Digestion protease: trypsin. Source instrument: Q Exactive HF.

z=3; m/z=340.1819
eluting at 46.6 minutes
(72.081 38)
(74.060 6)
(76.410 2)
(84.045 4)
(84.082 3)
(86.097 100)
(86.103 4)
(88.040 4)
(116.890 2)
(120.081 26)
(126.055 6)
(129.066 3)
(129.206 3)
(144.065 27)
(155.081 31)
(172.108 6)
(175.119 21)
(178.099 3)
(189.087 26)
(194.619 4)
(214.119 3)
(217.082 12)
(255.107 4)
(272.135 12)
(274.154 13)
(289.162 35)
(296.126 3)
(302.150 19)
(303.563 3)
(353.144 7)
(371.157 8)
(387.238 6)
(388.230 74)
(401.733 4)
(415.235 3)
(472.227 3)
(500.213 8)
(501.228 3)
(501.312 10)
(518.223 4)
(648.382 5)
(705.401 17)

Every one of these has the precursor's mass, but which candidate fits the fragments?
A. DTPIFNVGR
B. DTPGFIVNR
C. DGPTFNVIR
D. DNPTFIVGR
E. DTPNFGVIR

B.

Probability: 99%
Peak identities:
72.081 immonium V
74.060 immonium T
86.097 immonium L/I
88.040 a1+
120.081 immonium F
155.081 int(PG)
175.119 y1+
189.087 a2+
194.619 y3++
214.119 int(VN)
217.082 b2+
272.135 y2-NH3+
289.162 y2+
296.126 b3-H2O+
302.150 int(PGF)
353.144 b4-H2O+
371.157 b4+
388.230 y3+
401.733 y7++
415.235 int(PGFI)
500.213 b5-H2O+
501.312 y4+
518.223 b5+
648.382 y5+
705.401 y6+